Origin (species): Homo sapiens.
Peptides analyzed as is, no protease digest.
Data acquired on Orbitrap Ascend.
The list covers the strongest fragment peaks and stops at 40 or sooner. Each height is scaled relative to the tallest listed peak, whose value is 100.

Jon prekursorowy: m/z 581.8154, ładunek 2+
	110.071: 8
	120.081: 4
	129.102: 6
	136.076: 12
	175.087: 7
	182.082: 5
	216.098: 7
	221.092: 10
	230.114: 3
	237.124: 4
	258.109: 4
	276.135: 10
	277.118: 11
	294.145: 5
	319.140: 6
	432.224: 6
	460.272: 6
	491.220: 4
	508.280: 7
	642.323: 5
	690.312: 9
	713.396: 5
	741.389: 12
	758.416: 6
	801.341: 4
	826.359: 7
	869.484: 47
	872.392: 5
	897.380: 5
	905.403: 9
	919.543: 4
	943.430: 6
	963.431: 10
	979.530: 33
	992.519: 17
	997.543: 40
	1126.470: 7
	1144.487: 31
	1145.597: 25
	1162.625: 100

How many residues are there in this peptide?
Its length is 9 residues.

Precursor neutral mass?
1161.616 Da, calculated as (m/z − 1.00728) × 2.

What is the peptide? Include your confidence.
NEIREVKQF
Assignment confidence: firm, 99%
Could also be: none in contention

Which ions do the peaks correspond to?
294.145: y2 | 919.543: y7 | 460.272: y7++ | 642.323: b5 | 741.389: b6 | 869.484: b7 | 997.543: b8 | 276.135: y2-H2O | 277.118: y2-NH3 | 979.530: b8-H2O | 216.098: a2 | 713.396: a6 | 1162.625: precursor | 120.081: imm. F

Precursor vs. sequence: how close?
That is an error of +1.7 ppm, since the calculated m/z is 581.8144.

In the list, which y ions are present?
y2 and y7.

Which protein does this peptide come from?
Receptor-type tyrosine-protein phosphatase kappa (PTPRK, Q15262), residues 1035 to 1043.

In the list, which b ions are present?
b5, b6, b7 and b8.